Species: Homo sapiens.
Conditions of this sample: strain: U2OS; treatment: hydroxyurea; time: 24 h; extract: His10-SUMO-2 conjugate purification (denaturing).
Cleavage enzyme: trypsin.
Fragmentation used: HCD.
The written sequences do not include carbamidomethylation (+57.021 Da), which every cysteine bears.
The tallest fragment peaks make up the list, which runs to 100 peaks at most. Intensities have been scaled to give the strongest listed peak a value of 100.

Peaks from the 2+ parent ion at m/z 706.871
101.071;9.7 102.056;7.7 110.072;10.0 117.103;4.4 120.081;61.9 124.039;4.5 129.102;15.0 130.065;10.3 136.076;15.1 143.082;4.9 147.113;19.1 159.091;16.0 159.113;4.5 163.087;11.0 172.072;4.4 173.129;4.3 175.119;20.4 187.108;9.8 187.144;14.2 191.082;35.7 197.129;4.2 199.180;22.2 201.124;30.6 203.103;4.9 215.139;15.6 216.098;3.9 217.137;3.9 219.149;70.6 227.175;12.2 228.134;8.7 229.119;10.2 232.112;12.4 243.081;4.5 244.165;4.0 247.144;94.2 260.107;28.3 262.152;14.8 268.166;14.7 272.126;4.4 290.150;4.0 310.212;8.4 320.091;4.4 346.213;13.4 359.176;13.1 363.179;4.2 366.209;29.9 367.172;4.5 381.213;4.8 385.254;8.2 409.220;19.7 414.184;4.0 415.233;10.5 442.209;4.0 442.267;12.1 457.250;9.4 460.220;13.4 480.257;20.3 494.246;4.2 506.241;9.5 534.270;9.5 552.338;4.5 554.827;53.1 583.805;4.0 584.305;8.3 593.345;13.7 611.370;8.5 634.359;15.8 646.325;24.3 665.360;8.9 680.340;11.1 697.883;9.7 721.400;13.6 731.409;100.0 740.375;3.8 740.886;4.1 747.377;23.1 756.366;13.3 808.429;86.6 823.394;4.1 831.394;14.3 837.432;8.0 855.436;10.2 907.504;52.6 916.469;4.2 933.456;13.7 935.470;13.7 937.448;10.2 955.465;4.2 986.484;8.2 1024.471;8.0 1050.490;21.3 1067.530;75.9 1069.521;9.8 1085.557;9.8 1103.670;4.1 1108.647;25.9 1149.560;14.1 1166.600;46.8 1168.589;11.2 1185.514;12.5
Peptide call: FVVCVSQLAFSR (0.99)
Mods: only the fixed ones
Molecular formula: C64H101N17O17S
Protein's organism: Homo sapiens
Residues whose order the peaks leave open: F1-V2
Peak identities: 101.071 = immonium Q | 120.081 = immonium F | 159.113 = int(VS-CO) | 175.119 = y1 | 187.108 = int(VS) | 216.098 = int(SQ) | 219.149 = a2 | 232.112 = int(VC-CO) | 247.144 = b2 | 260.107 = int(VC) | 262.152 = y2 | 346.213 = b3 | 359.176 = int(VVC) | 409.220 = y3 | 480.257 = y4 | 506.241 = b4 | 534.270 = y9++ | 583.805 = y10++ | 593.345 = y5 | 721.400 = y6 | 808.429 = y7 | 907.504 = y8 | 916.469 = b8-NH3 | 1067.530 = y9 | 1166.600 = y10